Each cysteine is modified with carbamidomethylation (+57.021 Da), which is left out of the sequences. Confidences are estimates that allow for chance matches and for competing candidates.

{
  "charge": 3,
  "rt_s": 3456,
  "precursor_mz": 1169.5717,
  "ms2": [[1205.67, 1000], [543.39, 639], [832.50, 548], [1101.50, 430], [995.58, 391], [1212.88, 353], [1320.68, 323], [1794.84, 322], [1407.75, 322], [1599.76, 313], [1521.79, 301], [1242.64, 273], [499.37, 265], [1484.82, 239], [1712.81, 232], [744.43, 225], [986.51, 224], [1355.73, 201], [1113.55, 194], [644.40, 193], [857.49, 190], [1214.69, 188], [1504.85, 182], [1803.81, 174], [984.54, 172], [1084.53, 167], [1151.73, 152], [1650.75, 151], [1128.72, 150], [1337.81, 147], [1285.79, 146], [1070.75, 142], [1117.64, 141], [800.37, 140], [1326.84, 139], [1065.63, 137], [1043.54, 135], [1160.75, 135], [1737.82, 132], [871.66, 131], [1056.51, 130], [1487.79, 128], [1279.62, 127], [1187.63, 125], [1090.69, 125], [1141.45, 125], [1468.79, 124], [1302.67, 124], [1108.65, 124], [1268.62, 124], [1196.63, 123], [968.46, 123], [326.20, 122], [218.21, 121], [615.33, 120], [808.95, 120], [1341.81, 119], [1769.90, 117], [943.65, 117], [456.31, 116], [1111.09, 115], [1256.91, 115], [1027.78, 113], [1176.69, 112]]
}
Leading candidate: AKVSLPGTTEEELEDLGSENSDPLYSTTPEVKA (confidence 99%)
Molecular formula: C150H240N36O60 | Error: +2.8 ppm | Share of listed intensity explained: 62% | Bond coverage: 21 of 32 | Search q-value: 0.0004 | Protein's organism: Pogona vitticeps
Identified fragments: {"y2": 218.21, "y5": 543.39, "y6": 644.40, "y8": 832.50, "y9": 995.58, "y10": 1108.65, "y11": 1205.67, "y12": 1320.68, "y13": 1407.75, "y14": 1521.79, "y15": 1650.75, "y16": 1737.82, "y17": 1794.84, "y24(2+)": 1326.84, "y28(2+)": 1504.85, "b5": 499.37, "b10": 984.54, "b11": 1113.55, "b12": 1242.64, "b13": 1355.73, "b14": 1484.82, "b15": 1599.76, "b15(2+)": 800.37, "b16": 1712.81, "b17": 1769.90, "b22(2+)": 1151.73, "b24(2+)": 1256.91, "y10-18": 1090.69, "y11-18": 1187.63, "y12-18": 1302.67, "b13-18": 1337.81, "a12": 1214.69}

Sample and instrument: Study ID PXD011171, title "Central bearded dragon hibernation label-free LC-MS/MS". The sample was sourced from Pogona vitticeps. The proteins underwent trypsin digestion. The mass spectrometer used for acquisition was Orbitrap Fusion Lumos. Fragment tolerance: 0.5 m/z.